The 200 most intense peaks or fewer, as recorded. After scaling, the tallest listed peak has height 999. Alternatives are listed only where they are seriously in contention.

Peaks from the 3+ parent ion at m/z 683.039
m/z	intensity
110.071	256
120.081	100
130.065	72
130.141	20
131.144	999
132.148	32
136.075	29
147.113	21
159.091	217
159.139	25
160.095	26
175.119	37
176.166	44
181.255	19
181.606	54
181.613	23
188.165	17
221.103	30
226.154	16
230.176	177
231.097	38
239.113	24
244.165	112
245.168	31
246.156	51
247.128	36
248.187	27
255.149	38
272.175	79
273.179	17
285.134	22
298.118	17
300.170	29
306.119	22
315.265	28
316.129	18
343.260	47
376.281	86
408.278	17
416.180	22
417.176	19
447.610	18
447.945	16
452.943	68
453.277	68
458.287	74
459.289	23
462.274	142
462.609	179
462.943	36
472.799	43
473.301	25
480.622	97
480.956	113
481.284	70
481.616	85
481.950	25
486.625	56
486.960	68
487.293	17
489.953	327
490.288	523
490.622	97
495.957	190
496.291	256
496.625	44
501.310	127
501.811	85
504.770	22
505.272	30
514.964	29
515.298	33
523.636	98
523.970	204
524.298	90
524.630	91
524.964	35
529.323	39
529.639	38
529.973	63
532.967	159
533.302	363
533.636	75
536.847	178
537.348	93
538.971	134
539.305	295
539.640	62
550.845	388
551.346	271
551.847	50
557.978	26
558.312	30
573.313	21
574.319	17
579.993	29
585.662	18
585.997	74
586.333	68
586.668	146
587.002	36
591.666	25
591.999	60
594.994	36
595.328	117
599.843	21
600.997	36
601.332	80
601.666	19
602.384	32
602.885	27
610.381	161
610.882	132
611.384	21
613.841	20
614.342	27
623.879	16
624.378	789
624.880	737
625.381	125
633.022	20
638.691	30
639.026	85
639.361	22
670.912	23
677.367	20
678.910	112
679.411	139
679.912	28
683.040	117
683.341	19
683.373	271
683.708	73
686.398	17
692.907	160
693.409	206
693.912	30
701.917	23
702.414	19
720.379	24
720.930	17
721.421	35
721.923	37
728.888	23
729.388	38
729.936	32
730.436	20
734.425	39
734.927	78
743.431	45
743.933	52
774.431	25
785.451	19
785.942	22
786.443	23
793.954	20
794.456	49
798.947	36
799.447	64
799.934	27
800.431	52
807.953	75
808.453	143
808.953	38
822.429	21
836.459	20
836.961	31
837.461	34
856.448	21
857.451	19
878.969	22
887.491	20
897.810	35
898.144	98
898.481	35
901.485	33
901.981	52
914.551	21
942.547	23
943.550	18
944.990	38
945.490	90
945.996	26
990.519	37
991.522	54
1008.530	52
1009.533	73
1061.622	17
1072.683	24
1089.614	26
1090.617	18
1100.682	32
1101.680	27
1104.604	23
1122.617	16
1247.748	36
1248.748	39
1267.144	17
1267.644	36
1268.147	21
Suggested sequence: [TMT6plex]-IDK[TMT6plex]EGVFHTEWLD
Confidence: 0.99
Molecular formula: C89[13C]8H145N19[15N]2O27 | Theoretical neutral mass: 2046.0828 Da | Intensity explained: 40% | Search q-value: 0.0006 | Protein match: 6-phosphogluconate dehydrogenase, decarboxylating (gnd, P00350) | Protein positions: 456-468 | Species: Escherichia coli | Observed mass: 2046.095 Da
Ions assigned: 247.128 -> y2, 343.260 -> b1, 458.287 -> b2, 408.278 -> b3²⁺, 472.799 -> b4²⁺, 501.310 -> b5²⁺, 1100.682 -> b6, 550.845 -> b6²⁺, 1247.748 -> b7, 624.378 -> b7²⁺, 692.907 -> b8²⁺, 743.431 -> b9²⁺, 807.953 -> b10²⁺, 734.425 -> b9-H2O²⁺, 734.927 -> b9-NH3²⁺, 798.947 -> b10-H2O²⁺, 799.447 -> b10-NH3²⁺, 315.265 -> a1, 1072.683 -> a6, 677.367 -> parent-NH3³⁺, 683.040 -> parent³⁺, 110.071 -> imm(H), 120.081 -> imm(F), 159.091 -> imm(W), 130.141 -> reporter, 131.144 -> reporter, 132.148 -> reporter iso1, 160.095 -> imm(W) iso1, 459.289 -> b2 iso1, 473.301 -> b4²⁺ iso1, 501.811 -> b5²⁺ iso1, 551.346 -> b6²⁺ iso1, 551.847 -> b6²⁺ iso2, 624.880 -> b7²⁺ iso1, 625.381 -> b7²⁺ iso2, 683.373 -> parent³⁺ iso1, 683.708 -> parent³⁺ iso2, 693.409 -> b8²⁺ iso1, 693.912 -> b8²⁺ iso2, 743.933 -> b9²⁺ iso1, 808.453 -> b10²⁺ iso1, 808.953 -> b10²⁺ iso2, 1101.680 -> b6 iso1, 1248.748 -> b7 iso1

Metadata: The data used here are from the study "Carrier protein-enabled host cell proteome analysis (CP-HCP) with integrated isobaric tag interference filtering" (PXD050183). The sample was obtained from Escherichia coli. Peptides were produced with trypsin as the protease. Tandem mass spectra were obtained on Orbitrap Fusion by means of HCD fragmentation.